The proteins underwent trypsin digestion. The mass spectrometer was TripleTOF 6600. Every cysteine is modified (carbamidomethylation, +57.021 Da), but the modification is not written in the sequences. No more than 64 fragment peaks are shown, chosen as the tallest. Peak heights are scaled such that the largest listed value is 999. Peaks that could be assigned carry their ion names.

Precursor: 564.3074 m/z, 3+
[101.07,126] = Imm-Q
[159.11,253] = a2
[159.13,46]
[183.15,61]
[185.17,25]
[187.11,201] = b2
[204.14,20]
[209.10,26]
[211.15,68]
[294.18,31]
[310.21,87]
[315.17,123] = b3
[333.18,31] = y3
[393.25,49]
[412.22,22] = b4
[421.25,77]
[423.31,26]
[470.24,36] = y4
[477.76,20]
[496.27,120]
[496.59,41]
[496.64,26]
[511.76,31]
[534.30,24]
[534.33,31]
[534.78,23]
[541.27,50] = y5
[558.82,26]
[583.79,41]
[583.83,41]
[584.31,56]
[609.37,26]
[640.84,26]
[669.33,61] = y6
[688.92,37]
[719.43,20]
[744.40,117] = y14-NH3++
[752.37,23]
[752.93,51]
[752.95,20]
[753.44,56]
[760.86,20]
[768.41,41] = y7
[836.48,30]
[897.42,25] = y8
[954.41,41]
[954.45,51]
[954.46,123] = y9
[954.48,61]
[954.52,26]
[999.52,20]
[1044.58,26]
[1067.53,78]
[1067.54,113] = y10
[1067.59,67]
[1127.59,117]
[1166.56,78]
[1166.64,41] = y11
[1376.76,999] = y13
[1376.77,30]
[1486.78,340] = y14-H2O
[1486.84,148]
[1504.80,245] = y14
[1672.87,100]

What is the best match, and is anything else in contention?
- SVQPIVIGEVQAHGEK 0.99

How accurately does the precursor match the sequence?
Using the theoretical m/z of 564.3089, one obtains an error of -2.7 ppm.